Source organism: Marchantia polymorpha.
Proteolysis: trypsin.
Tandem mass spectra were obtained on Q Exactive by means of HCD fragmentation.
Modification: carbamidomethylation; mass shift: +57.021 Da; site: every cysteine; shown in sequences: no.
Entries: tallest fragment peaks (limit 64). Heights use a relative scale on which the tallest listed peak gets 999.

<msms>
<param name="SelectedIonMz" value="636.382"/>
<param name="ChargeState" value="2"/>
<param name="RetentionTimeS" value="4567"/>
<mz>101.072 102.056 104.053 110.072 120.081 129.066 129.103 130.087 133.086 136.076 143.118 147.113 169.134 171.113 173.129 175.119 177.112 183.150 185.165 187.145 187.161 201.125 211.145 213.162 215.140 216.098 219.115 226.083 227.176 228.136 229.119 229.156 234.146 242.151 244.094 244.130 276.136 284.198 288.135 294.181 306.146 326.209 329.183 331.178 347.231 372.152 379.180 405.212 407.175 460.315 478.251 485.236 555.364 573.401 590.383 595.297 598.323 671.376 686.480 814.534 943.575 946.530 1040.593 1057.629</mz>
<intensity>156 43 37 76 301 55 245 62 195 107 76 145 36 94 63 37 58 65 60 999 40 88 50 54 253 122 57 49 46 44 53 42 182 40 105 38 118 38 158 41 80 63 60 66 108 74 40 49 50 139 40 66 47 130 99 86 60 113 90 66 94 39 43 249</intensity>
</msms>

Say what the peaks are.
y1 at 147.11; y2 at 234.15; y3 at 347.23; y4 at 460.32; y5 at 573.40; y6 at 686.48; y7 at 814.53; y8 at 943.58; y9 at 1057.63; b2 at 215.14; b3 at 329.18; y1-H2O at 129.10; y1-NH3 at 130.09; y9-NH3 at 1040.59; a2 at 187.15; internal LS-CO at 173.13; internal LS at 201.13; internal NE-CO at 216.10; internal NE-H2O at 226.08; internal II at 227.18; internal LN at 228.14; internal QI at 242.15; internal NE at 244.09; internal NEQ at 372.15; internal LNEQ at 485.24; immonium Q at 101.07; immonium E at 102.06

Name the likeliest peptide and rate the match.
TLNEQIILLSK (confidence 0.99)

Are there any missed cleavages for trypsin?
No, none.

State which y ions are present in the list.
y1, y2, y3, y4, y5, y6, y7, y8 and y9.

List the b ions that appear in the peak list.
b2 and b3.